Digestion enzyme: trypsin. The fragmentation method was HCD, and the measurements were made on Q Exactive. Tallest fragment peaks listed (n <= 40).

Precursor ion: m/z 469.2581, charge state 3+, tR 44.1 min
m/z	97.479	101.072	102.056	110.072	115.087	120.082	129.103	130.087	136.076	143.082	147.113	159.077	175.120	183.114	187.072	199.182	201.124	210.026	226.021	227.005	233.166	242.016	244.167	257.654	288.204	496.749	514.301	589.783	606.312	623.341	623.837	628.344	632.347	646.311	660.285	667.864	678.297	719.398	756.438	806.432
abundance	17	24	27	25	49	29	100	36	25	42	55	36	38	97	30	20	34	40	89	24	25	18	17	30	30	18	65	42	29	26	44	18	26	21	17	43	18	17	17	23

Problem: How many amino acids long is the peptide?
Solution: Residues: 12.

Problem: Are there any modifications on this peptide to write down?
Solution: No modifications to list.

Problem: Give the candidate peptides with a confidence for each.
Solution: AAQEHLKNPEIR
Estimated confidence: 99%

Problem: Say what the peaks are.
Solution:
y4: 514.301
a2: 115.087
y10-NH3 2+: 623.837
y11 2+: 667.864
b2: 143.082
y1: 175.120
y2: 288.204
y4 2+: 257.654
E immonium: 102.056
y10-H2O 2+: 623.341
y10 2+: 632.347
H immonium: 110.072
Q immonium: 101.072
y5: 628.344
y6: 756.438

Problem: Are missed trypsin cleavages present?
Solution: Missed cleavages: 1; C-terminal to K7.